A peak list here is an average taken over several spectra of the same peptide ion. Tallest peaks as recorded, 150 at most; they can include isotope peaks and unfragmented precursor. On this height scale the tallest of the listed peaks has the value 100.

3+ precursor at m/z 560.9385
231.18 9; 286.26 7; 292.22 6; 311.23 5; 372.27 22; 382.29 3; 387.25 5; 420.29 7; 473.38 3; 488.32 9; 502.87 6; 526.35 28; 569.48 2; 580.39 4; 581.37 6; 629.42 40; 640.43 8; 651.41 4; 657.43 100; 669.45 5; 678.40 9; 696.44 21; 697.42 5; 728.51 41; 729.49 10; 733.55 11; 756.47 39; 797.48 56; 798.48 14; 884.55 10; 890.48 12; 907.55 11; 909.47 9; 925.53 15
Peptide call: SQRPGMVQTEEQYK
Certainty: very strong
Modified residues: none
Molecular formula: C70H113N21O25S
Explained intensity: 75%
Cleavages seen: 7 of 13
Residues the ladder does not order: S1-Q2, P4-G5, E10-K14
Marked peaks:
ion	m/z
y2-H2O	292.22
b3	372.27
y3-H2O	420.29
b5	526.35
y9-H2O++	569.48
a6	629.42
b6-NH3	640.43
b6	657.43
y5-H2O	678.40
y5	696.44
y5 13C	697.42
y12++	733.55
b7	756.47
y6	797.48
y6 13C	798.48
b8	884.55
y7-H2O	907.55
y7	925.53

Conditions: Species sampled: Zea mays. Frag. method: HCD. Expect fragment mass errors of up to 0.5 m/z.